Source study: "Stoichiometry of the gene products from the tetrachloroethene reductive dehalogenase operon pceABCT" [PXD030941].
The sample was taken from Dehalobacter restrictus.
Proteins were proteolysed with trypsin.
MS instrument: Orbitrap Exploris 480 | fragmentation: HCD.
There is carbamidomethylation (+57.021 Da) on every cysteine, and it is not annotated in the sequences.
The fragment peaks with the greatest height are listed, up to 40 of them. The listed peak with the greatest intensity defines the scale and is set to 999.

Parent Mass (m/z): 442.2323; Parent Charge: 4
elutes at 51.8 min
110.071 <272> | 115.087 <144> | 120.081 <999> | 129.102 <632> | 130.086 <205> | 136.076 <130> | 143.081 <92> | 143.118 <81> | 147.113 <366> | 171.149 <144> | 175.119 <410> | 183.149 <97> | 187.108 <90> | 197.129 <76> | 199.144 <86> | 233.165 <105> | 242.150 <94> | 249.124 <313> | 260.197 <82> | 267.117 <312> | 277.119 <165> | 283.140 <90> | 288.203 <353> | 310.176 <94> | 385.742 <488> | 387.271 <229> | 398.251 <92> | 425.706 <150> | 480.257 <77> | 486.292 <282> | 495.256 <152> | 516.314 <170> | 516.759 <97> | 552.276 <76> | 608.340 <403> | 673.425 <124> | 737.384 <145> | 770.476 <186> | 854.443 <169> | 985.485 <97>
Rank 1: DGKPSVEHLSAEEVLR, very likely, 90%
Mods: none
Matched intensity: 22%
Cleavages seen: 5 of 15
Protein: 4Fe-4S ferredoxin-type domain-containing protein (GQ588_06375, A0A857DHB8)
Protein positions: 42-57
Organism: Dehalobacter restrictus
Observed mass: 1764.900 Da
Residues the ladder does not order: D1-H8, L9-E12
Annotation: y1 175.119, y2 288.203, immonium H 110.071, y3 387.271, y4 516.314, b8^2 425.706, b10-H2O^2 516.759, b3-H2O 283.140, b11-H2O^2 552.276